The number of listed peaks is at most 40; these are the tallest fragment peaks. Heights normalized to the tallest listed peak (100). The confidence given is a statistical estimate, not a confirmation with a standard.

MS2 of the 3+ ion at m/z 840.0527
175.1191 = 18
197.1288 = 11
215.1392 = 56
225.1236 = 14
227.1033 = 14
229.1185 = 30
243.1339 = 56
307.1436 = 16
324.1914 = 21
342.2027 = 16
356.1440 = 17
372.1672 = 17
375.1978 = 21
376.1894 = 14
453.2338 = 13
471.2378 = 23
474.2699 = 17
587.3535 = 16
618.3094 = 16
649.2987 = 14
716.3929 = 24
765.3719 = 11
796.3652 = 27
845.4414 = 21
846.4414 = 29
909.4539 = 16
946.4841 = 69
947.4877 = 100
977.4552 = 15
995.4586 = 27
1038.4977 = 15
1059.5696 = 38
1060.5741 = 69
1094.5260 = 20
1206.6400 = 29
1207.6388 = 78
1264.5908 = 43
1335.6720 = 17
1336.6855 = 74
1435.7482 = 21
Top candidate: YAHVFFTEVC(cam)PEELFNDLC(cam)K - 0.99
Modified residues: carbamidomethylation on C10 and carbamidomethylation on C19 | Calculated mass: 2517.1345 Da | Backbone bonds with an ion: 12 of 19 | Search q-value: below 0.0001 | Protein match: Protein ROP (Rop, Q07327) | Protein positions: 112-131 | Precursor neutral mass: 2517.136 Da | Stretches of unproven order: Y1-H3, T7-E8, P11-E12, N16-L18, C19-K20
Assigned peaks: 1264.59: y10, 995.46: b8, 796.37: y6, 471.24: b4, 1094.53: b9, 372.17: b3, 356.14: internal PEE, 909.45: y7, 307.14: y2, 618.31: b5, 1038.50: y8, 977.46: b8-H2O, 649.30: y5, 765.37: b6
Apparently also in the isolation window: ELVEFLTEEIVAER (2+, m/z 838.94): 175.12: y1, 243.13: b2, 342.20: b3, 375.20: y3, 474.27: y4, 587.35: y5, 716.39: y6, 845.44: y7, 946.48: y8, 1059.57: y9, 1206.64: y10

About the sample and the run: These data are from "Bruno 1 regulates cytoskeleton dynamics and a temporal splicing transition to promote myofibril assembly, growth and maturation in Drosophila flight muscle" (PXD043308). Sample from Drosophila melanogaster. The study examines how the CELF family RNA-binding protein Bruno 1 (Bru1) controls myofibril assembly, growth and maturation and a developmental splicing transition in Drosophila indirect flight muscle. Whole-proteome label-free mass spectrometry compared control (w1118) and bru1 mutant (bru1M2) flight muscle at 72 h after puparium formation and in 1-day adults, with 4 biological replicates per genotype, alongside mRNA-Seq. Sample details: material: flight muscle. enzyme=trypsin. The peptide ions were fragmented by HCD; the mass spectrometer was Q Exactive HF.